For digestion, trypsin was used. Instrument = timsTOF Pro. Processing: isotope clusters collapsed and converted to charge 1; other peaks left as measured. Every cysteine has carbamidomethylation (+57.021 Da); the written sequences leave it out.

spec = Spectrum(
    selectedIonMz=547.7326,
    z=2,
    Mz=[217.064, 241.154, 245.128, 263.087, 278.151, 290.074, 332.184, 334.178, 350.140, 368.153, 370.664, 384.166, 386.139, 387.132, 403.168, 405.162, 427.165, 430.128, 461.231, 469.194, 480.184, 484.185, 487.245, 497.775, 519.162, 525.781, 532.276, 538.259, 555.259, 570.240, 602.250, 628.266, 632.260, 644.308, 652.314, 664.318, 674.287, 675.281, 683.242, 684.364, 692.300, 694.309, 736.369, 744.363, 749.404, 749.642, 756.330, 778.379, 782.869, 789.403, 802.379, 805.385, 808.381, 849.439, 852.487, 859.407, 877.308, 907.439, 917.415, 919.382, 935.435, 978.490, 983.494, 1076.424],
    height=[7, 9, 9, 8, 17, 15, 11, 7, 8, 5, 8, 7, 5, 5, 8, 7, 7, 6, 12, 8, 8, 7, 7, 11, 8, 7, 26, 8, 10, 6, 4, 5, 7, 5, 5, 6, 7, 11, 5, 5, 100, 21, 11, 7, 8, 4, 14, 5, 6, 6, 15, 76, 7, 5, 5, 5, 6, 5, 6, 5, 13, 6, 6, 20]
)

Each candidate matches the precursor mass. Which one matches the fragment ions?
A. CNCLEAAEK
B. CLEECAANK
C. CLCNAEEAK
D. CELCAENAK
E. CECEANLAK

D; CELCAENAK. Count of matched b and y ions: 0 for A, 2 for B, 1 for C, 6 for D and 2 for E.

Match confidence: 99%
Fragment ions:
| m/z | ion |
|---|---|
| 692.300 | y6 |
| 805.385 | y7 |
| 532.276 | y5 |
| 461.231 | y4 |
| 675.281 | y6-NH3 |
| 403.168 | b3 |
| 674.287 | y6-H2O |
| 917.415 | y8-NH3 |
| 877.308 | b7 |